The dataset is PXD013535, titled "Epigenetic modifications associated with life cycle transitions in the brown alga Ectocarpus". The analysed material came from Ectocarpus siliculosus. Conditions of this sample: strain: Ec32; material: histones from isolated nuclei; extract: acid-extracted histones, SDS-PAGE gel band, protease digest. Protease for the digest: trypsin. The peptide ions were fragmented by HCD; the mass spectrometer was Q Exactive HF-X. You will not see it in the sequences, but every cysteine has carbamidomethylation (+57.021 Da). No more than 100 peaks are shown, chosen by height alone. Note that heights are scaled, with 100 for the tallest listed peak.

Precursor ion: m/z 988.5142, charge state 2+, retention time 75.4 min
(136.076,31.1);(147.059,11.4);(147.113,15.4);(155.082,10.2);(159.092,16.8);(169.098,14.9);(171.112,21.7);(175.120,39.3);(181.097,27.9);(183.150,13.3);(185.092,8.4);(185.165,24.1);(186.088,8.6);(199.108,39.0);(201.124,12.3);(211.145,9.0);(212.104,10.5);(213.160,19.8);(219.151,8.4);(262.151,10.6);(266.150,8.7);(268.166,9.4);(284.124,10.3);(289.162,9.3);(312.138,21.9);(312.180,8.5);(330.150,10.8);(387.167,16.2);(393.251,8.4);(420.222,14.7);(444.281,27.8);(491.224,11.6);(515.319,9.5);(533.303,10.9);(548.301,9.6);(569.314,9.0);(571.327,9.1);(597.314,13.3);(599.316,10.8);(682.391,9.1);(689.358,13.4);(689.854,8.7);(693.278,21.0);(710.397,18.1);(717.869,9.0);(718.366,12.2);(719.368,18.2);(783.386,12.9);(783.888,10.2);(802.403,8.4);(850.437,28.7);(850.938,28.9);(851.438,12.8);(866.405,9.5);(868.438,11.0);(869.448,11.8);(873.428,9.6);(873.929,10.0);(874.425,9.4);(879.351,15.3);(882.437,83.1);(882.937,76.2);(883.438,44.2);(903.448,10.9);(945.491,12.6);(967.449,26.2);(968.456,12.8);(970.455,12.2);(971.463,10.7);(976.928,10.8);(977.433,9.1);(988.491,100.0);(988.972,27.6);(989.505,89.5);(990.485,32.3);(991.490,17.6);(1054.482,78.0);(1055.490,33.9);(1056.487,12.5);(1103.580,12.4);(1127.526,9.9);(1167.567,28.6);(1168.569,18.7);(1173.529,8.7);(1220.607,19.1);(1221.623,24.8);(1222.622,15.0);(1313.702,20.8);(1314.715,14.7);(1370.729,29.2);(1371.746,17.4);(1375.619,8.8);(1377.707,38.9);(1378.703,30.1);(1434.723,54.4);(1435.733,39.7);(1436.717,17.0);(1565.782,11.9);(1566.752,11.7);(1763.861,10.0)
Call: VLPTMGPLLSTM[Oxidation]GEISSAR
Est. probability: 0.99
Alternatives: none close
Calculated mass: 1975.0118 Da | Source protein: NADP-dependent oxidoreductase domain-containing protein (Esi_0314_0014, D8LL18) | Residues: 268-286 | Neutral mass: 1975.014 Da
Peak identities: y1 175.120 | a2 185.165 | b2 213.160 | int(GPL) 268.166 | int(PTM-H2O) 312.138 | int(PTM) 330.150 | int(PTMG) 387.167 | b4-H2O 393.251 | y4 420.222 | y5 533.303 | a6 571.327 | b6 599.316 | y13++ 689.358 | y13++ iso1 689.854 | y14++ 717.869 | y14++ iso1 718.366 | y7 719.368 | y15++ 783.386 | y15++ iso1 783.888 | y8-CH4SO 802.403 | y17-CH4SO++ 850.437 | y17-CH4SO++ iso1 850.938 | y17-CH4SO++ iso2 851.438 | y8 866.405 | y17-H2O++ 873.428 | y17-H2O++ iso1 873.929 | y17-H2O++ iso2 874.425 | y17++ 882.437 | y17++ iso1 882.937 | y17++ iso2 883.438 | y9-CH4SO 903.448 | y9 967.449 | y9 iso1 968.456 | y10-CH4SO 990.485 | y10-CH4SO iso1 991.490 | y10 1054.482 | y10 iso1 1055.490 | y10 iso2 1056.487 | y11 1167.567 | y11 iso1 1168.569 | y13-CH4SO 1313.702 | y13-CH4SO iso1 1314.715 | y14-CH4SO 1370.729 | y13 1377.707 | y13 iso1 1378.703 | y14 1434.723 | y14 iso1 1435.733 | y15 1565.782 | y17 1763.861